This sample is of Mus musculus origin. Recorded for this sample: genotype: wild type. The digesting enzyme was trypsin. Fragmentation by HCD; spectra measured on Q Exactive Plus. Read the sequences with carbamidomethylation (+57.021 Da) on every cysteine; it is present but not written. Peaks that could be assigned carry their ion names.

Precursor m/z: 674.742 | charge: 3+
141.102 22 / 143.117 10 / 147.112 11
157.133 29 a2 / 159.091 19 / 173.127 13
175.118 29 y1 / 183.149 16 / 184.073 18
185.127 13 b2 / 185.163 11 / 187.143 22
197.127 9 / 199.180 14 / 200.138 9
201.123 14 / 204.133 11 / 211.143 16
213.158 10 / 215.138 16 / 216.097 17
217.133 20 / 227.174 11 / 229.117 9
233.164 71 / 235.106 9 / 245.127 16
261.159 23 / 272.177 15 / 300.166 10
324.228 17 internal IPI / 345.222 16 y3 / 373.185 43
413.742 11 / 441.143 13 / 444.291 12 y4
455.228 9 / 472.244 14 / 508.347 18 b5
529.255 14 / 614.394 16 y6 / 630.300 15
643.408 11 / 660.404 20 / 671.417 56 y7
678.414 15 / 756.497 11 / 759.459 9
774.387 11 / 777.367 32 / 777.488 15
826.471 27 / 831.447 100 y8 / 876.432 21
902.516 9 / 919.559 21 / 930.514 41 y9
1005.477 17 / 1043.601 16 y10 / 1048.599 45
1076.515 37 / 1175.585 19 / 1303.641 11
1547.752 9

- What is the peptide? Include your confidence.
  AIPILLASTVLVCGGLVGLR
Estimated confidence: 99%
Close rivals: nothing close
Probably co-isolated: FLSQPFQVAEVFTGHMGK, charge 3, m/z 675.01; its peaks: y1 147.112, y2 204.133, b2 261.159, y5 529.255, y6 630.300, y7 777.367, y8 876.432, y9 1005.477, y10 1076.515, y11 1175.585, y12 1303.641, y14 1547.752